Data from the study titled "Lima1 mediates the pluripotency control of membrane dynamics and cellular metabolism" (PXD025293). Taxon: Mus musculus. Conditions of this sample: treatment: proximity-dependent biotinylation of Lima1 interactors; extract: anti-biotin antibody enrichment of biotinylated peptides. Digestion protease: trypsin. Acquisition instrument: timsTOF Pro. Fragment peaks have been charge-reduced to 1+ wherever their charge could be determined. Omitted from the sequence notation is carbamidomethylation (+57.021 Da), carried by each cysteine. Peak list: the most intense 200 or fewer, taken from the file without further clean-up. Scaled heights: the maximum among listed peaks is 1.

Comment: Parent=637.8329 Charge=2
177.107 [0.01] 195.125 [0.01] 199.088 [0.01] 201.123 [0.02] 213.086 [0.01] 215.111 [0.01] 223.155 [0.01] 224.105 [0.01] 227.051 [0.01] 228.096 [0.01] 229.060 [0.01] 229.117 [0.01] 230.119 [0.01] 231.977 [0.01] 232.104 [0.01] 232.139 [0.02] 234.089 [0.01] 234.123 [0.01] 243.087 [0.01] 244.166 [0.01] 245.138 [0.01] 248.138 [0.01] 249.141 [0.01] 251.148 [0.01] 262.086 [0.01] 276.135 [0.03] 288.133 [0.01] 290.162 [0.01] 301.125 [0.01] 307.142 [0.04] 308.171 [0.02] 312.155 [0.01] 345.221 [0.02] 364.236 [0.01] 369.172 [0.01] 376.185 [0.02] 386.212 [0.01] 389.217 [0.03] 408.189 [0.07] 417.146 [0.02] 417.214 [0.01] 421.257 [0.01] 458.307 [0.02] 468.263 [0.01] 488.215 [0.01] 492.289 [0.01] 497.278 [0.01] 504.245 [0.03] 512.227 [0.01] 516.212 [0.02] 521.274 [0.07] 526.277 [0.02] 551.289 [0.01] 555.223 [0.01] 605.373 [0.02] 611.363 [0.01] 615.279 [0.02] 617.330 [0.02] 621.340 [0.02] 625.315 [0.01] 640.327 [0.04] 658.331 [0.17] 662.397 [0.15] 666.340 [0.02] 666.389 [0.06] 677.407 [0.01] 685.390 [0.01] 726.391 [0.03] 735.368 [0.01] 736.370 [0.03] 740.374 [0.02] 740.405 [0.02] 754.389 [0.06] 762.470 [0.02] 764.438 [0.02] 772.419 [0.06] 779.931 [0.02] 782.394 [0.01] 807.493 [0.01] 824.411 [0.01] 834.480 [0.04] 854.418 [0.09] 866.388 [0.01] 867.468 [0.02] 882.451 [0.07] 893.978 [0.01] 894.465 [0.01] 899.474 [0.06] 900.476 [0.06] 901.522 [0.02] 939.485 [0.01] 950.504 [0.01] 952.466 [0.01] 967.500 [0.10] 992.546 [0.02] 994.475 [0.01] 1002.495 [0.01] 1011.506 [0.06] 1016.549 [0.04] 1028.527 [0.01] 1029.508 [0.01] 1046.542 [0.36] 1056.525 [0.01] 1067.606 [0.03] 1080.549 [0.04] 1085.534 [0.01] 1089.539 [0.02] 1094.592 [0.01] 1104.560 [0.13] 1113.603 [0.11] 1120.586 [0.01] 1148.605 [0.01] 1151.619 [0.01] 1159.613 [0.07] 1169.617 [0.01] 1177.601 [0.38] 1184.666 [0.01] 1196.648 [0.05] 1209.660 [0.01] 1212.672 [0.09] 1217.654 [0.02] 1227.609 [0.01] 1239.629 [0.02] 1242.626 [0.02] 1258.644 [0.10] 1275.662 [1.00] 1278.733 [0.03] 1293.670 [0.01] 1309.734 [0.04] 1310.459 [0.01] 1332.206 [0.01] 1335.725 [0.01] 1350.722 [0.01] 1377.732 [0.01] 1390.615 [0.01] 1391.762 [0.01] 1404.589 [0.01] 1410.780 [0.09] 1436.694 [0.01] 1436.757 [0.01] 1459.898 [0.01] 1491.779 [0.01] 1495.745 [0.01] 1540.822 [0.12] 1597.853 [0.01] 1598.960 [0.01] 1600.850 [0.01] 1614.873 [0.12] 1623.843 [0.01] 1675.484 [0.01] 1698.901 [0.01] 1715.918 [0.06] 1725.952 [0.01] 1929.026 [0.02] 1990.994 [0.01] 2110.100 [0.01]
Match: DIFQLHLTCK
Posterior probability: 0.99
Precursor error: +1.8 ppm; Bonds covered: 8 of 9; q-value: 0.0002; Protein: Phosphatidylinositol-3,5-bisphosphate 3-phosphatase MTMR3 (Mtmr3, Q8K296); Residues: 83-92; Neutral mass: 1273.651 Da
Fragment matches: 201.123 = a_2, 229.117 = b_2, 230.119 = b_2 iso1, 307.142 = y_2, 364.236 = int(LHL), 376.185 = b_3, 386.212 = y_6^2, 389.217 = int(IFQ), 408.189 = y_3, 492.289 = int(QLHL), 504.245 = b_4, 512.227 = int(HLTC), 521.274 = y_4, 526.277 = int(FQLH), 617.330 = b_5, 640.327 = y_5-18, 658.331 = y_5, 726.391 = a_6, 736.370 = b_6-18, 754.389 = b_6, 867.468 = b_7, 882.451 = y_7-17, 899.474 = y_7, 900.476 = y_7 iso1, 950.504 = b_8-18, 1028.527 = y_8-18, 1029.508 = y_8-17, 1046.542 = y_8, 1159.613 = y_9